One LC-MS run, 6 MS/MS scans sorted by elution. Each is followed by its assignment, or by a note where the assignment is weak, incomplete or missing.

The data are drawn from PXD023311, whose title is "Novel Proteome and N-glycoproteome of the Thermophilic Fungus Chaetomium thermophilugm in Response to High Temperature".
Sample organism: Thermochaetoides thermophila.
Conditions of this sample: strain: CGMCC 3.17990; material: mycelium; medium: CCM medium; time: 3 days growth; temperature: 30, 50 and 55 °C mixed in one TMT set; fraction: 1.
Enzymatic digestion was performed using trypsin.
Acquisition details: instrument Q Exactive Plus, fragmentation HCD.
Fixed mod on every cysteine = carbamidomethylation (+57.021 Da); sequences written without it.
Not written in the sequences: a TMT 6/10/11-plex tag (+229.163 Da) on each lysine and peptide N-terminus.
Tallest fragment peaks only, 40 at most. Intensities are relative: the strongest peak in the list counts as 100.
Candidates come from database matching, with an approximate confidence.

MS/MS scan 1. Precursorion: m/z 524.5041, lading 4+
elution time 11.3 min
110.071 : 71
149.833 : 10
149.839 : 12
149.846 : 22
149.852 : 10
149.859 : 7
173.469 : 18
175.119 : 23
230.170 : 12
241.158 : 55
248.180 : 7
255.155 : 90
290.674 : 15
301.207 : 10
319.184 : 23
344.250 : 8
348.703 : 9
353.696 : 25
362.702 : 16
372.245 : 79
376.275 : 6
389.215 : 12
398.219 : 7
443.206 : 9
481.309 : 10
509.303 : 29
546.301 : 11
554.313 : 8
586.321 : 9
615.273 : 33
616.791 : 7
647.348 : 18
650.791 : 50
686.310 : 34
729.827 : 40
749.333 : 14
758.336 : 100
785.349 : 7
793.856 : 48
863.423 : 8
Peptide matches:
- AAHAGSAAGSAESETGSVQR and a sodium ion in place of a proton (+21.982 Da), position not fixed by the fragments, probability 90%
Neutral mass: 2093.987 Da
Assigned peaks: 758.34 (y16++), 255.16 (b3++), 372.25 (b2+), 110.07 (imm(H)), 650.79 (y13++), 793.86 (y17++), 729.83 (y15++), 686.31 (y14++), 615.27 (y12++), 509.30 (b3+), 353.70 (b6-H2O++), 319.18 (b5++), 175.12 (y1+), 647.35 (y6+), 362.70 (b6++), 290.67 (b4++), 749.33 (y16-H2O++), 389.22 (b7-H2O++), 230.17 (cleaved tag), 546.30 (y5+), 301.21 (b1+), 481.31 (a3+), 863.42 (y8+), 344.25 (a2+), 616.79 (b12++), 398.22 (b7++)

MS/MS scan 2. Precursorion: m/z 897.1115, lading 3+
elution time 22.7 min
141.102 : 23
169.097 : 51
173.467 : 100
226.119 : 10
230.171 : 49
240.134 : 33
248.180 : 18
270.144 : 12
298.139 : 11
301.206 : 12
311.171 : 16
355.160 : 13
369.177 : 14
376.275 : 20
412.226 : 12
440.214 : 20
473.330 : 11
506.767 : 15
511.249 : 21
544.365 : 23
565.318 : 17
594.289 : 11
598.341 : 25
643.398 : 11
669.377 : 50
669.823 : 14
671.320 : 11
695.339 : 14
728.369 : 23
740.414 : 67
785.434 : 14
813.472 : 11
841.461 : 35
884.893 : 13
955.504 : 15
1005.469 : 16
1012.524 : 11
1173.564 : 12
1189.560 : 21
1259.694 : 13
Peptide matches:
- APEAAATNGTENVAPAAAEATTTTASA selected as M+1, probability 90%
Matched intensity: 44% | Cleavages seen: 7 of 26 | Neutral mass: 2688.313 Da (M+1 peak) | Order taken from the database: P2-A4, T10-A27
Assigned peaks: 740.41 (b6+), 669.38 (b5+), 230.17 (cleaved tag), 841.46 (b7+), 240.13 (int(APA)), 598.34 (b4+), 511.25 (int(PAAAEA)), 440.21 (int(PEAAA)), 311.17 (int(APAA)), 955.50 (b8+), 369.18 (int(PEAA)), 301.21 (b1+), 813.47 (a7+), 298.14 (int(PEA)), 1012.52 (b9+)

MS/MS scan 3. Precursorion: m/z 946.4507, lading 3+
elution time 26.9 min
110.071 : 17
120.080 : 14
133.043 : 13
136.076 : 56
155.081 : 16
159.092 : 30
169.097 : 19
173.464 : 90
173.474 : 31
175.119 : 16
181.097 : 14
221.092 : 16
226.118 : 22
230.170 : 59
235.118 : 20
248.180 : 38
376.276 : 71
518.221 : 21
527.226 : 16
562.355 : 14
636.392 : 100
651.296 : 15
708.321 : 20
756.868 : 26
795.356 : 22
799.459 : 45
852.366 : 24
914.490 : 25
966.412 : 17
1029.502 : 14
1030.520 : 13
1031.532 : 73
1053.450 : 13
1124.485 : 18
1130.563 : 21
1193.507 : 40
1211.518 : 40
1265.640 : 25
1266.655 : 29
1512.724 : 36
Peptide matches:
- CSSSGSGNSASIPGPMTDDYPYK selected as M+1, probability 99%
Matched intensity: 57% | Cleavages seen: 15 of 22 | Neutral mass: 2836.330 Da (M+1 peak) | Order taken from the database: C1-S4, P13-M16, P21-Y22
Assigned peaks: 636.39 (y3+), 376.28 (y1+), 230.17 (cleaved tag), 136.08 (imm(Y)), 799.46 (y4+), 1211.52 (b11+), 1193.51 (b11-H2O+), 1512.72 (y11+), 756.87 (y11++), 914.49 (y5+), 852.37 (b7+), 795.36 (b6+), 1130.56 (y7+), 708.32 (b5+), 1124.49 (b10+), 966.41 (b8+), 155.08 (int(PG)), 651.30 (b4+), 1029.50 (y6+), 133.04 (imm(C(cam))), 1053.45 (b9+)

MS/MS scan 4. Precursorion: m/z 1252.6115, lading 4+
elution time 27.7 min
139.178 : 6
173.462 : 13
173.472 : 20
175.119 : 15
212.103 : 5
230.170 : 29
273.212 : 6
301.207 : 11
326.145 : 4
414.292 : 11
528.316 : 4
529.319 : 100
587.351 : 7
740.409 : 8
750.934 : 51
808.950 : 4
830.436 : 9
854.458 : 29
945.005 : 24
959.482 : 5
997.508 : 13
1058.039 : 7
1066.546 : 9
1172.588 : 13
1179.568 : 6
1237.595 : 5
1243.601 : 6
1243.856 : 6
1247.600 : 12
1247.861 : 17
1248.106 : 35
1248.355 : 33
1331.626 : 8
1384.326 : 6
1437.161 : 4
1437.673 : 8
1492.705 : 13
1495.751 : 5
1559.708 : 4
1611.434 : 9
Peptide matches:
- ALDPNNPSSSQQSSQEDKCEPDQDCIDAIKENEAVIER selected as M+3, probability 80%
Neutral mass: 5006.417 Da (M+3 peak)
Assigned peaks: 529.32 (b3+), 750.93 (y11++), 1248.11 (prec-NH3++++ iso2), 1248.36 (prec-NH3++++ iso3), 854.46 (b6+), 230.17 (cleaved tag), 945.01 (y14++), 1247.86 (prec-NH3++++ iso1), 175.12 (y1+), 1172.59 (y18++), 997.51 (y21+++), 1492.71 (y35+++), 1247.60 (prec-NH3++++), 414.29 (b2+), 301.21 (b1+), 1066.55 (y16++), 830.44 (y7+), 1437.67 (b22++ iso1), 740.41 (b5+), 1058.04 (y16-NH3++), 587.35 (y5+), 1384.33 (y32+++), 1179.57 (y26+++), 273.21 (a1+), 1495.75 (y21++), 212.10 (int(PN)), 959.48 (y8+), 326.15 (int(PNN)), 1437.16 (b22++)

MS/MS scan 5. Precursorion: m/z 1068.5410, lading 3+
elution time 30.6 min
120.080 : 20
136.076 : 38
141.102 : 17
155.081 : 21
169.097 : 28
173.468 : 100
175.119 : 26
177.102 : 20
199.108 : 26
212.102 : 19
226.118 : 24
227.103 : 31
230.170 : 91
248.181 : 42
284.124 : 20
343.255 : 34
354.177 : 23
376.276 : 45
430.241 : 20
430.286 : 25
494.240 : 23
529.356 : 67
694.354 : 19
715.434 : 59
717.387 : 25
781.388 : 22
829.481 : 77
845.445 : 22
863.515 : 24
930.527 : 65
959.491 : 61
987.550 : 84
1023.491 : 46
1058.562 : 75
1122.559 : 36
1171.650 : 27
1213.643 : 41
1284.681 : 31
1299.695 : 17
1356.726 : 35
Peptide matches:
- ISVWNTGPEAGTDGPAGGAIVNQSSIATM[Oxidation]R selected as M+1, probability 99%
Matched intensity: 81% | Cleavages seen: 16 of 29 | Neutral mass: 3202.601 Da (M+1 peak) | Order taken from the database: P8-E9, G11-I20, N22-Q23, S25-I26, T28-M29
Assigned peaks: 230.17 (cleaved tag), 987.55 (b7+), 829.48 (b5+), 1058.56 (y10-CH4SO+), 529.36 (b3+), 930.53 (b6+), 959.49 (y9-CH4SO+), 715.43 (b4+), 1023.49 (y9+), 1213.64 (b9+), 1122.56 (y10+), 1356.73 (y14-CH4SO+), 343.26 (b1+), 227.10 (int(PE)), 1284.68 (b10+), 169.10 (int(PA)), 1171.65 (y11-CH4SO+), 175.12 (y1+), 199.11 (int(PE-CO)), 430.29 (b2+), 717.39 (y7-CH4SO+), 226.12 (int(GPA)), 354.18 (int(PAGGA)), 494.24 (y4+), 845.45 (y8-CH4SO+), 781.39 (y7+), 155.08 (int(GP)), 430.24 (y4-CH4SO+), 284.12 (int(GPE)), 694.35 (y6+), 212.10 (y3++), 1299.70 (y13-CH4SO+), 141.10 (int(PA-CO))

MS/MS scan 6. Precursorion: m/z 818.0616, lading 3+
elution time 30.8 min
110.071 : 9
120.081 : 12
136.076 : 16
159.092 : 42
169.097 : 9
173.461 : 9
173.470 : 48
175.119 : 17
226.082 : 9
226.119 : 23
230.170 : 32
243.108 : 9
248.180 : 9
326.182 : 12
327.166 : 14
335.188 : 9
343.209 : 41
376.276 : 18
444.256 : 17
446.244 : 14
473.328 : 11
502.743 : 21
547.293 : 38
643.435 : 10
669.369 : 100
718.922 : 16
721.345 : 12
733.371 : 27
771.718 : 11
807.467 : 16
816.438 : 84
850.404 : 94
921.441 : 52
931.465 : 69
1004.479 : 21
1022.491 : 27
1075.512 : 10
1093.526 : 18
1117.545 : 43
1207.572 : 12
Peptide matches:
- SETWNATAN[Deamidated]QWDFPQTPAR selected as M+2, probability 30%
- SETWN[Deamidated]ATANQWDFPQTPAR selected as M+2, probability 30%
- SETWNATANQWDFPQTPAR selected as M+3, probability 25%
- SETWNATANQ[Deamidated]WDFPQTPAR selected as M+2, probability 5%
The 1 Da shift has two readings: isotope or deamidation.
Neutral mass: 2451.163 Da (M+2 peak)
Assigned peaks, assuming the first: 669.37 (y6+), 850.40 (y15-H2O++), 816.44 (y7+), 931.47 (y8+), 1117.55 (y9+), 159.09 (imm(W)), 343.21 (y3+), 547.29 (b3+), 230.17 (cleaved tag), 733.37 (b4+), 226.12 (int(PQ)), 175.12 (y1+), 444.26 (y4+), 446.24 (b2+), 327.17 (int(PQT)), 326.18 (y3-NH3+), 120.08 (imm(F)), 335.19 (y6++), 169.10 (int(PA))